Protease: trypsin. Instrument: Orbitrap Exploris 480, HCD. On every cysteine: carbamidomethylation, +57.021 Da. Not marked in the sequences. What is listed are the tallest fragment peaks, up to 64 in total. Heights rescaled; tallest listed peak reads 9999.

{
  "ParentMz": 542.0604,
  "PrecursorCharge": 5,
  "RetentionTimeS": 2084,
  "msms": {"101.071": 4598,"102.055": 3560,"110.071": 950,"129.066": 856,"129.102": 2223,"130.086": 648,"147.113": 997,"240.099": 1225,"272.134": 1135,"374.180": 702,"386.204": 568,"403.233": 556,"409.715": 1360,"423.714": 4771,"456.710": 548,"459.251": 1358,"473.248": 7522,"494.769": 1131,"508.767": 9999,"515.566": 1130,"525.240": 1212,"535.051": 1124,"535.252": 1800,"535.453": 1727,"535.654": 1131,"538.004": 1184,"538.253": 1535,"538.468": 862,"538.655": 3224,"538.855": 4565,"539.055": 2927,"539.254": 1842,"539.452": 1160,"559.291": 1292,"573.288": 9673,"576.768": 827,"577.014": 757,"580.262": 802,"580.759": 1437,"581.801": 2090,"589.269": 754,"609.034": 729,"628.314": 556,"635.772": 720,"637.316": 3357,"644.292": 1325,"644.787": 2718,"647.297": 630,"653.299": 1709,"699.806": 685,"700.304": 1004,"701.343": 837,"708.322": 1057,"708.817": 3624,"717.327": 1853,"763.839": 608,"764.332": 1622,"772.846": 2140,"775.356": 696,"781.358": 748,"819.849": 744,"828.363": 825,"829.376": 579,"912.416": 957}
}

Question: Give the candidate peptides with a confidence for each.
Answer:
1) RDRDFGVVAEQQQQHHQEDQQK [0.99]

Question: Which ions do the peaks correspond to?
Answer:
101.071 → Imm-Q
102.055 → Imm-E
110.071 → Imm-H
129.102 → y1-H2O
130.086 → y1-NH3
147.113 → y1
272.134 → b2
374.180 → b6++
386.204 → y3-NH3
403.233 → y3
423.714 → b7++
456.710 → y7++
473.248 → b8++
508.767 → b9++
525.240 → y8++
538.655 → parent-NH3^5
538.855 → parent-NH3^5 13C
539.055 → parent-NH3^5 13C2
539.254 → parent-NH3^5 13C3
573.288 → b10++
580.262 → y9-H2O++
580.759 → y9-NH3++
589.269 → y9++
628.314 → b11-H2O++
637.316 → b11++
644.292 → y10-H2O++
644.787 → y10-NH3++
647.297 → y5
653.299 → y10++
701.343 → b12++
708.322 → y11-H2O++
708.817 → y11-NH3++
717.327 → y11++
772.846 → y12-NH3++
775.356 → y6
781.358 → y12++
912.416 → y7

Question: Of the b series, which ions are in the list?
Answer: b2, b6, b7, b8, b9, b10, b11 and b12.

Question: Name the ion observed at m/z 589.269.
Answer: The peak at m/z 589.269 belongs to y9++, i.e. the last 9 residues (QHHQEDQQK), charge 2+.

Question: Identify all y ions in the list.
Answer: y1, y3, y5, y6, y7, y8, y9, y10, y11 and y12.